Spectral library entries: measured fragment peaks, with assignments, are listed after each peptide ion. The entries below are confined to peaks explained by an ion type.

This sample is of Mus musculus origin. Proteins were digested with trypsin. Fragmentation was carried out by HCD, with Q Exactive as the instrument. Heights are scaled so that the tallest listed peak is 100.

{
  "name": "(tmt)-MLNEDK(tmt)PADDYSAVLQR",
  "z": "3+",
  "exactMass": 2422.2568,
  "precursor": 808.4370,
  "peaks": [[136.08,6,"Imm-Y"],[158.09,3,"y1-NH3+"],[175.12,15,"y1+"],[230.17,100,"cleaved tag"],[333.22,6,"a1+"],[361.21,12,"b1+"],[474.30,5,"b2+"],[595.34,7,"b6++"],[717.38,4,"b4+"],[736.90,5,"b9++"],[794.41,6,"b10++"],[794.91,6,"b10++ isotope"],[796.44,9,"y12++"],[796.94,10,"y12++ isotope"],[832.41,19,"b5+"],[836.46,15,"y7+"],[910.45,4,"b12-H2O++"],[951.49,10,"y8+"],[1234.61,7,"y11+"]]
}
Match confidence: very likely, 90%